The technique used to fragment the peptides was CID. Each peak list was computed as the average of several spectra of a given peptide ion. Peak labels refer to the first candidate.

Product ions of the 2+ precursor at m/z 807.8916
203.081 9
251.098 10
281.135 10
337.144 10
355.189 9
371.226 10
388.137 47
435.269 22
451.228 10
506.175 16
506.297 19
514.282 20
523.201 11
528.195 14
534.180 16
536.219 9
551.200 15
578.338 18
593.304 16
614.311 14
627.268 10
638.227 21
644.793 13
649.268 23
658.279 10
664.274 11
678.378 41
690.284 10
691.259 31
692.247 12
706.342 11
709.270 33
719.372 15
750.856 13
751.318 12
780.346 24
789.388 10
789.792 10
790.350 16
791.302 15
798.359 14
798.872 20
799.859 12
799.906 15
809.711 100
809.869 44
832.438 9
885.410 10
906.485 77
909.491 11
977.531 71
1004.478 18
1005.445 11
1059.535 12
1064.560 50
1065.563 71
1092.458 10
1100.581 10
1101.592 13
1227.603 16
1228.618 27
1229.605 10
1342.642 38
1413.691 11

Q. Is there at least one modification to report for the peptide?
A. None.

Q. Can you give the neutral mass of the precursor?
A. Mass (neutral) 1613.769 Da, computed as (m/z − 1.00728) × 2.

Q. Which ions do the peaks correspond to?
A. 435.269 y(3) +FLR; 506.297 y(4) +A; 678.378 y(6) +TA; 906.485 y(8) +VE; 977.531 y(9) +A; 1064.560 y(10) +S; 1227.603 y(11) +Y; 614.311 y(11)(2+); 1342.642 y(12) +D; 1413.691 y(13) +A; 750.856 y(14)(2+) +S; 388.137 b(4); 551.200 b(5) +Y; 638.227 b(6) +S; 709.270 b(7) +A; 789.388 y(7)-H2O; 534.180 b(5)-NH3; 691.259 b(7)-H2O; 692.247 b(7)-NH3; 791.302 b(8)-NH3; 1092.458 b(11)-NH3; 523.201 a(5); 798.872 parent-H2O(2+); 251.098 internal YS

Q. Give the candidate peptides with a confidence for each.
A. NSADYSAVETAAFLR [0.99]

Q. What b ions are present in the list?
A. b4, b5, b6 and b7.